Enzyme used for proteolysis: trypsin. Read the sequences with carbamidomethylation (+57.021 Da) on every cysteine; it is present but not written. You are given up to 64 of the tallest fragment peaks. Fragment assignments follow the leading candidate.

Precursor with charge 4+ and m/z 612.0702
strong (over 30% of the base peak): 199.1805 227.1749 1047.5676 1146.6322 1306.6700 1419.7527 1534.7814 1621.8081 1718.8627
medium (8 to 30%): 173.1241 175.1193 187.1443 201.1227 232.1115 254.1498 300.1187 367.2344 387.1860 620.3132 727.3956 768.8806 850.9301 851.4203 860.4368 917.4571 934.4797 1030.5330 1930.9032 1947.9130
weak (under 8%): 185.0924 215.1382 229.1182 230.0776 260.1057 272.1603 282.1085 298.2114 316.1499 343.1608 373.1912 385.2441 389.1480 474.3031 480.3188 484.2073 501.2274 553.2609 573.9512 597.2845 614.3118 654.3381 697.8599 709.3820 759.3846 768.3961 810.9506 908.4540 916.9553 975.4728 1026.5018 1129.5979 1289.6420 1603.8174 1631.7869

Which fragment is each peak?
- 1718.86: y15
- 1306.67: y11
- 1534.78: y13
- 199.18: a2
- 1419.75: y12
- 1621.81: y14
- 1146.63: y10
- 1047.57: y9
- 227.17: b2
- 917.46: y8-NH3
- 1947.91: y17
- 620.31: y5
- 727.40: b7
- 850.93: y15-H2O++
- 934.48: y8
- 300.12: PSD internal
- 851.42: y15-NH3++
- 1030.53: y9-NH3
- 254.15: IAS-H2O internal
- 1930.90: y17-NH3
- 387.19: ASID internal
- 175.12: y1
- 232.11: CV-CO internal
- 367.23: b4-H2O
- 201.12: SI internal
- 298.21: b3
- 282.11: PSD-H2O internal
- 343.16: IDN internal
- 229.12: ID internal
- 230.08: DN internal
- 385.24: b4
- 316.15: SID internal
- 759.38: y6-NH3
- 185.09: PS internal
- 1026.50: b10
- 480.32: b5-H2O
- 916.96: y16++
- 709.38: b7-H2O
- 1129.60: y10-NH3
- 260.11: CV internal
- 389.15: DIC internal
- 373.19: ICV internal
- 272.16: IAS internal
- 1289.64: y11-NH3

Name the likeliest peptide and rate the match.
IIASIDNPSDICVISARPYGQR
Reliability: 0.99

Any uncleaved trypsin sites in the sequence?
It has none.

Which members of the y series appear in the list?
y1, y5, y8, y9, y10, y11, y12, y13, y14, y15, y16 and y17.

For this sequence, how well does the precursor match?
+1.4 ppm, based on a calculated m/z of 612.0693.